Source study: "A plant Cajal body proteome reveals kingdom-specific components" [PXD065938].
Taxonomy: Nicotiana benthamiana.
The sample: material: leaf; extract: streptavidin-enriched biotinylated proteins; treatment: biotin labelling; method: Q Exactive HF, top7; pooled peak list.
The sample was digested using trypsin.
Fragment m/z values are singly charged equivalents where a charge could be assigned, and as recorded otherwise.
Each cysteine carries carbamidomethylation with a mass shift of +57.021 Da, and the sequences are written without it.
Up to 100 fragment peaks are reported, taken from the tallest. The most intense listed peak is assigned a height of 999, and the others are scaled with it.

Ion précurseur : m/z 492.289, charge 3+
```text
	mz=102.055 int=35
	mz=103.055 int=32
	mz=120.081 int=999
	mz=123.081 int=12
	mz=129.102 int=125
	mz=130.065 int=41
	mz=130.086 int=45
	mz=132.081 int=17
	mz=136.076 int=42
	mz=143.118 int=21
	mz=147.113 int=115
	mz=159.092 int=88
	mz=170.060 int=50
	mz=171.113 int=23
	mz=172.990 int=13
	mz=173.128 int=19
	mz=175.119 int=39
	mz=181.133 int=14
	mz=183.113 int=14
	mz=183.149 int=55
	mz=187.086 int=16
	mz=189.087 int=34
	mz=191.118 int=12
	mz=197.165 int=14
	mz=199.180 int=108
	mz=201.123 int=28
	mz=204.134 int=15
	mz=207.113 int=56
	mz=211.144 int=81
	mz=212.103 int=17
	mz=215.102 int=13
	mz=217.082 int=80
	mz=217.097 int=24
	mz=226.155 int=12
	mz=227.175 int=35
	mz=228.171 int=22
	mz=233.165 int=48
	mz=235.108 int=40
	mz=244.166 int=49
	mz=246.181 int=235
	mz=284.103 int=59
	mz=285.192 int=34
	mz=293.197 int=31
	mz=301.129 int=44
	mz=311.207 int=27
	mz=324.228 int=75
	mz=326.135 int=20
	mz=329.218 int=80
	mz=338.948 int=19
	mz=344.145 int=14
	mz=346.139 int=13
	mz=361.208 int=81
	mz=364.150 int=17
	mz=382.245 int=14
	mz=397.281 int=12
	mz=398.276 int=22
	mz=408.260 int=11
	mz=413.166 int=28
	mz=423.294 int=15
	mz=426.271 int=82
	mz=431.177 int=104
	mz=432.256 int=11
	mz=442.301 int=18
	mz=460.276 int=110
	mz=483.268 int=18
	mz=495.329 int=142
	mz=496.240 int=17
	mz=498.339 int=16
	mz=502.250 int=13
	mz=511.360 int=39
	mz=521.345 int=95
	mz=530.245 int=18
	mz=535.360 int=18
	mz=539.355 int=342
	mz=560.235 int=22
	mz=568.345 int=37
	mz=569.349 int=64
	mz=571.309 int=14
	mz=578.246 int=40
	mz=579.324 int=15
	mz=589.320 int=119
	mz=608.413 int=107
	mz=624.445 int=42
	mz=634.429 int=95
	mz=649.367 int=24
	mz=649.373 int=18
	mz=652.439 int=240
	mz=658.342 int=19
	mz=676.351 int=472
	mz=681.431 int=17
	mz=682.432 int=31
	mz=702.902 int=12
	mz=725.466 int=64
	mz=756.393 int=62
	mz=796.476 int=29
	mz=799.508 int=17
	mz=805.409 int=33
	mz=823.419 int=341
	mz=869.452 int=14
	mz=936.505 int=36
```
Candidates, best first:
1) KTVPLLFSEVDVK (98%)
Mods: none
Elemental formula: C69H115N15O20
Calculated monoisotopic mass: 1473.8443 Da
Matched intensity: 74%
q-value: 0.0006
Measured neutral mass: 1473.845 Da
Order not shown by the fragments: K1-V3
What each peak is:
120.081  immonium F
676.351  y6
539.355  b5
823.419  y7
652.439  b6
246.181  y2
129.102  y1-H2O
589.320  y5
147.113  y1
460.276  y4
199.180  internal-LL-CO
431.177  internal-SEVD
521.345  b5-H2O
634.429  b6-H2O
426.271  b4
361.208  y3
211.144  internal-PL
329.218  b3
217.082  internal-SE
324.228  internal-PLL
207.113  internal-FS-CO
183.149  internal-PL-CO
130.086  y1-NH3
624.445  a6
235.108  internal-FS
511.360  a5
936.505  y8
227.175  internal-LL
102.055  immonium E
189.087  internal-SE-CO
805.409  y7-H2O
201.123  internal-TV
311.207  b3-H2O
217.097  internal-FS-H2O
228.171  y2-H2O
398.276  a4
326.135  internal-EVD-H2O
173.128  internal-TV-CO
658.342  y6-H2O
364.150  internal-FSE
799.508  b7
423.294  internal-VPLL
344.145  internal-EVD
571.309  y5-H2O
183.113  internal-TV-H2O
215.102  internal-VD
346.139  internal-FSE-H2O
408.260  b4-H2O